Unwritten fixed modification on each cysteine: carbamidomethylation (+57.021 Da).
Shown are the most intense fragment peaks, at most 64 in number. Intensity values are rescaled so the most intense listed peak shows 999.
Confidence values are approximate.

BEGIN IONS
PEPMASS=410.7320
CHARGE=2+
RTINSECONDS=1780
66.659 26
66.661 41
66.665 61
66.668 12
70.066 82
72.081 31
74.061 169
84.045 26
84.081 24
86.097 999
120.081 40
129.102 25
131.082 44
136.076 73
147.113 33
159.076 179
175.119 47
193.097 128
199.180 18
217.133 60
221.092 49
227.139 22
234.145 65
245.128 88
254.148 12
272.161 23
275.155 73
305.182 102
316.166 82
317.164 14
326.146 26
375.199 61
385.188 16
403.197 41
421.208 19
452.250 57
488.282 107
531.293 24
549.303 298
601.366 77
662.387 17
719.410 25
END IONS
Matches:
1. TGLPFASK (99%)
Modifications: none | Chemical formula: C38H61N9O11 | Precursor error: +0.5 ppm | Explained intensity: 75% | Source protein: N-acyl-L-amino acid amidohydrolase (CCNA_02540, A0A0H3C9C6) | Species: Caulobacter vibrioides | Measured neutral mass: 819.449 Da | Residues whose order the peaks leave open: none
Explained peaks: L/I immonium 86.097, y5 549.303, b2 159.076, a1 74.061, y3 305.182, int. PF 245.128, P immonium 70.066, int. PFA 316.166, y5++ 275.155, y2 234.145, int. PF-CO 217.133, y4 452.250, a2 131.082, int. PFAS 403.197, F immonium 120.081, y1 147.113, y1-H2O 129.102, y7 719.410, K-NH3 immonium 84.081, y5-H2O 531.293, b3 272.161, y6 662.387, b3-H2O 254.148

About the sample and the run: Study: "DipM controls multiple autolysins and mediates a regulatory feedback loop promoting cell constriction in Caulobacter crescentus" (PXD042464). The sample was taken from Caulobacter vibrioides. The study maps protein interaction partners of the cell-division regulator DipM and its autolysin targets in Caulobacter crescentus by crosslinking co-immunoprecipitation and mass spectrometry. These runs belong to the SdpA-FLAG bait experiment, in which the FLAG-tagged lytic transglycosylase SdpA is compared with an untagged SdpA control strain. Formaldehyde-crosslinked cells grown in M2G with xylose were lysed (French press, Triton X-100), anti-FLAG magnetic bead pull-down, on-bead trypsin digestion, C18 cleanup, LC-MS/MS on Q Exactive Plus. The sample: strain: NA1000 derivative; material: cells; extract: anti-FLAG co-immunoprecipitation after formaldehyde crosslinking. Digestion was done with trypsin. Acquired on Q Exactive Plus with HCD.